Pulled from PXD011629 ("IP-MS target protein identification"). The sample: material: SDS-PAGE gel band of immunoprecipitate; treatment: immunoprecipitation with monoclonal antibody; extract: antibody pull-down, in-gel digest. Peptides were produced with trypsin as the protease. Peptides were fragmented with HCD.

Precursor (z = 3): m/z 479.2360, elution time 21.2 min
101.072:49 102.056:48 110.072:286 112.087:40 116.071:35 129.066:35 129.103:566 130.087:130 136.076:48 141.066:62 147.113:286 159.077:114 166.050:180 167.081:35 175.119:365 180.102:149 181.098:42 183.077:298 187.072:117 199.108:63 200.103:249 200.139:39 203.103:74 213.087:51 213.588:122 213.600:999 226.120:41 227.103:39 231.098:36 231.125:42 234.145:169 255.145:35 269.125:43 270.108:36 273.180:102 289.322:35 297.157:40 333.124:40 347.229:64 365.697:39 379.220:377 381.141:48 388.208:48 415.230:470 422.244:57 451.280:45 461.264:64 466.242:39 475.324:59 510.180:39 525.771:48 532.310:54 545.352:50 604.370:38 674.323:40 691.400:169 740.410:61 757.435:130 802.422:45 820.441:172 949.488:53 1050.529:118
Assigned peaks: 147.113 (y1 +K), 234.145 (y2 +S), 347.229 (y3 +L), 475.324 (y4 +K), 604.370 (y5 +E), 691.400 (y6 +S), 820.441 (y7 +E), 949.488 (y8 +E), 1050.529 (y9 +T), 525.771 (y9 2+), 200.103 (b2 +AQ), 129.103 (y1-H2O), 130.087 (y1-NH3), 466.242 (y8-H2O 2+), 674.323 (y12-NH3 2+), 183.077 (b2-NH3), 101.072 (Q immonium), 102.056 (E immonium)
First choice: AQGETEESEKLSK
Confidence: near certain
Modified residues: none
Mass error: +1.6 ppm
Backbone bonds with an ion: 10 of 12
Protein: Mediator of RNA polymerase II transcription subunit 1 (MED1, Q15648)
Protein positions: 3-15
Neutral mass: 1434.686 Da
Stretches of unproven order: A1-Q2, G3-E4